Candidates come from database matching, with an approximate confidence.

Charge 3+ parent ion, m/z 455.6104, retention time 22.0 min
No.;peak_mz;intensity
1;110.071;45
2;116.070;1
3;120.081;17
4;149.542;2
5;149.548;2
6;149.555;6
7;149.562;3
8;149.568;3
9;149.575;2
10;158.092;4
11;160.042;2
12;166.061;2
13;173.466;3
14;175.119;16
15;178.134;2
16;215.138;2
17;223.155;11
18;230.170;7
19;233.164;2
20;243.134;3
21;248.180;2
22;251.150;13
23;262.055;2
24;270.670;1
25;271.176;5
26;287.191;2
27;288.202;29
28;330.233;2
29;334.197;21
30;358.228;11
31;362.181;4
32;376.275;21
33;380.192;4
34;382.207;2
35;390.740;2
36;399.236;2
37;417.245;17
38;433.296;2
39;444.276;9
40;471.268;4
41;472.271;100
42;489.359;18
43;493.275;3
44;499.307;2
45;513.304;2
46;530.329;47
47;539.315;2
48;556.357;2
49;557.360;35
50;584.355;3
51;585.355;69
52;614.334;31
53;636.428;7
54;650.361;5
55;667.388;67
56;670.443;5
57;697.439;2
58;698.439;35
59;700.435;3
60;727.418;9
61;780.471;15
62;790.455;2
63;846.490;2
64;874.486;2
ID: [TMT6plex]-GANILHIELR
Estimated confidence: secure
Could also be: none
Precursor error: -3.3 ppm; Bonds covered: 9 of 9; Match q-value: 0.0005; Protein match: Flavoprotein domain-containing protein (CTHT_0062460, G0SE52); Position in protein: 84-93; Organism: Chaetomium thermophilum; Precursor neutral mass: 1363.809 Da
Annotation: 110.07 is immonium H, 158.09 is y1-NH3, 175.12 is y1, 215.14 is internal IE-CO, 223.16 is internal LH-CO, 230.17 is intact tag, 243.13 is internal IE, 251.15 is internal LH, 271.18 is y2-NH3, 287.19 is b1, 288.20 is y2, 330.23 is a2, 334.20 is y5²⁺, 358.23 is b2, 362.18 is internal HIE-H2O, 380.19 is internal HIE, 390.74 is y6²⁺, 399.24 is y3-H2O, 417.25 is y3, 444.28 is a3, 472.27 is b3, 493.28 is internal LHIE, 513.30 is y4-NH3, 530.33 is y4, 539.32 is b8²⁺, 557.36 is a4, 585.36 is b4, 650.36 is y5-NH3, 667.39 is y5, 670.44 is a5, 698.44 is b5, 780.47 is y6

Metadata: The sample under study is from Thermochaetoides thermophila. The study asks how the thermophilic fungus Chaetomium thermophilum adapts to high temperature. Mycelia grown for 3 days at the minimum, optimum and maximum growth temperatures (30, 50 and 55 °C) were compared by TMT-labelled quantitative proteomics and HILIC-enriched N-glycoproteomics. Sample conditions: strain: CGMCC 3.17990; material: mycelium; medium: CCM medium; time: 3 days growth; temperature: 30, 50 and 55 °C mixed in one TMT set; fraction: 16. Proteolytic enzyme: trypsin. MS/MS on Q Exactive Plus, fragmentation by HCD.